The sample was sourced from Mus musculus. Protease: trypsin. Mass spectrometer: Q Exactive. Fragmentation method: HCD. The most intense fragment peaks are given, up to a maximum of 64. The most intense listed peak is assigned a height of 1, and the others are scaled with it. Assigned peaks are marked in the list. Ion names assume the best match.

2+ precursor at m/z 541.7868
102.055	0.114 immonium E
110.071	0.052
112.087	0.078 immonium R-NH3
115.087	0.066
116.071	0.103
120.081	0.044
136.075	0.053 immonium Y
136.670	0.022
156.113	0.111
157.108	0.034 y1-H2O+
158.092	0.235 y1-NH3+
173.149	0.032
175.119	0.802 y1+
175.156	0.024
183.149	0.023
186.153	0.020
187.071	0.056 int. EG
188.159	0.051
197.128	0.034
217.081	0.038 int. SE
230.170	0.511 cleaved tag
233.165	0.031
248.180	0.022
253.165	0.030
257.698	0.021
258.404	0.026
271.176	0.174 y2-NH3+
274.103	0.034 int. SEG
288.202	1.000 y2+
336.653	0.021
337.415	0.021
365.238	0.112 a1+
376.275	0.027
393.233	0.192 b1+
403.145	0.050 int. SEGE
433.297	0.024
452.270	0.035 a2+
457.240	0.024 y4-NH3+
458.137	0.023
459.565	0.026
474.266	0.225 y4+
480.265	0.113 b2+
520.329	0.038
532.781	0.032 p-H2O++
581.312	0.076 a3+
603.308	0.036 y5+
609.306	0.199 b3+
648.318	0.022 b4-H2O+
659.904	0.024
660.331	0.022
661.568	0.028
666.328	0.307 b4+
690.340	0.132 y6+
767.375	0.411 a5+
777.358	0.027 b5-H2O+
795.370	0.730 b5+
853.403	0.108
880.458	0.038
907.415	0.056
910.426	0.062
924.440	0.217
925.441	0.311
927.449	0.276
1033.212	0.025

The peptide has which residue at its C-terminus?
It is arginine (R).

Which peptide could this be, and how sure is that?
(tmt)-YSEGEIR, 0.99

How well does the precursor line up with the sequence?
Expected m/z 541.7876; deviation -1.5 ppm.

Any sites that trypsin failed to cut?
None present.

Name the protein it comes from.
Ubiquitin carboxyl-terminal hydrolase isozyme L5 (Uchl5, Q9WUP7), residues 211 to 217.